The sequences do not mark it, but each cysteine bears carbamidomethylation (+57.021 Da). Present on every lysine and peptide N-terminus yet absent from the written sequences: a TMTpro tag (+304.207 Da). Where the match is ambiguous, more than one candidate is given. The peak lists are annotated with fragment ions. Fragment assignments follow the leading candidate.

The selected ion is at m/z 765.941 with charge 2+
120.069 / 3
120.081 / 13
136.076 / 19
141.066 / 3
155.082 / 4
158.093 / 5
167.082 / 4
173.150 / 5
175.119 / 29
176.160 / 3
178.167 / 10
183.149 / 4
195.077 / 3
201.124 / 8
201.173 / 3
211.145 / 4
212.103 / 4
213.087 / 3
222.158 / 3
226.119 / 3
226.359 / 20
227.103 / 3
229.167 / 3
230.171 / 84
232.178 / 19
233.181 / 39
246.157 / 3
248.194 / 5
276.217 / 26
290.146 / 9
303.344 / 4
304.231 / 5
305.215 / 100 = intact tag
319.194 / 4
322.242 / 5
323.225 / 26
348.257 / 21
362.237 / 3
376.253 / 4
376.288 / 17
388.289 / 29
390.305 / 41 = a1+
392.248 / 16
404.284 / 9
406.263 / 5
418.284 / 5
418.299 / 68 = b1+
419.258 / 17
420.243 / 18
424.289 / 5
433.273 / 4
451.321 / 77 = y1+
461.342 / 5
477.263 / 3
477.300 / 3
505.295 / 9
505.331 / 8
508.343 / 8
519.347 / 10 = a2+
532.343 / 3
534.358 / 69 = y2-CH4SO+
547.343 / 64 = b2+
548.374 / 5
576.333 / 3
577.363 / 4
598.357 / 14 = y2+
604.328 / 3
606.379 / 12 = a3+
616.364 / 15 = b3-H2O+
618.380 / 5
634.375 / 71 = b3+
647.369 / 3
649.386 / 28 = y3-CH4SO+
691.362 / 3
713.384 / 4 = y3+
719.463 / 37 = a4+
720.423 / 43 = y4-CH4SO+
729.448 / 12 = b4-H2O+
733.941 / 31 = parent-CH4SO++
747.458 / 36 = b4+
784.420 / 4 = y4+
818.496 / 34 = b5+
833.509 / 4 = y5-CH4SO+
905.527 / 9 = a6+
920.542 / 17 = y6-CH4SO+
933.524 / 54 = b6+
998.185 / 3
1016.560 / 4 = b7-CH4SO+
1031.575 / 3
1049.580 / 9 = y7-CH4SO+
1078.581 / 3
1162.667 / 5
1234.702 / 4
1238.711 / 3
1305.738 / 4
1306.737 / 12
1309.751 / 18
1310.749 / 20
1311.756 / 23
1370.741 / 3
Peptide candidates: {"LESIADM[Oxidation]K": "very strong, 99%"}
Molecular formula: C54[13C]14H117N11[15N]4O21S | Theoretical neutral mass: 1529.8620 Da | Share of listed intensity explained: 55% | Bond coverage: 7 of 7 | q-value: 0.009

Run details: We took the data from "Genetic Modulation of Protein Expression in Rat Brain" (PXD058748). Material from Rattus norvegicus was analysed. The sample: material: whole brain. The sample was digested using trypsin. Acquisition details: instrument Orbitrap Fusion, fragmentation HCD.